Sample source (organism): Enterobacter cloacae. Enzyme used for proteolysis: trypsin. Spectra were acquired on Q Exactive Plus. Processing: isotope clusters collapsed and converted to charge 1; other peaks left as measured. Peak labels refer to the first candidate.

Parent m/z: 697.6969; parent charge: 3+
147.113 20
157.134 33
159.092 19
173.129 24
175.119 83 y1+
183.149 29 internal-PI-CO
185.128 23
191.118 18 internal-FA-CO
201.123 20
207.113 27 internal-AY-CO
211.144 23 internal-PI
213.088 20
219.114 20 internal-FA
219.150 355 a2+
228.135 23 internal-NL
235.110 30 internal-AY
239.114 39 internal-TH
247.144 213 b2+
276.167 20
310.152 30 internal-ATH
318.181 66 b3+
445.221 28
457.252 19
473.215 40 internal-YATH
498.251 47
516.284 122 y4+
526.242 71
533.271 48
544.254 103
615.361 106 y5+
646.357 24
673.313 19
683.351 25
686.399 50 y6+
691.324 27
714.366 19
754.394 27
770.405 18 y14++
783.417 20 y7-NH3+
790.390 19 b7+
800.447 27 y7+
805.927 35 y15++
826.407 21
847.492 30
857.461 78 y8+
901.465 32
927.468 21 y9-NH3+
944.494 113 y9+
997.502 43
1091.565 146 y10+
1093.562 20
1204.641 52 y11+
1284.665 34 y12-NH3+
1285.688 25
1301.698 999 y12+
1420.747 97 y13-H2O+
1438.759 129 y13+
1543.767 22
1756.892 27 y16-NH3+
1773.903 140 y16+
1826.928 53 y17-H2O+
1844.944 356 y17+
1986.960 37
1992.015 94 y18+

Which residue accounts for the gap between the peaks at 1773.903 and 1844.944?
The residue matching the gap of 71.041 is alanine (A), residue mass 71.037.

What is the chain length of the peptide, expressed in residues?
The peptide is 19 residues long.

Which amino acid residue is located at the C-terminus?
Arginine (R)

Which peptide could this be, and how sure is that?
VFAYATHPIFSGNAVNNLR
Confidence: 0.99
Alternative assignments: none

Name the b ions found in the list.
b2, b3 and b7.

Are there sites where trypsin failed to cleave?
No, none.

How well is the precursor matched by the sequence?
Expected m/z 697.6972; deviation -0.4 ppm.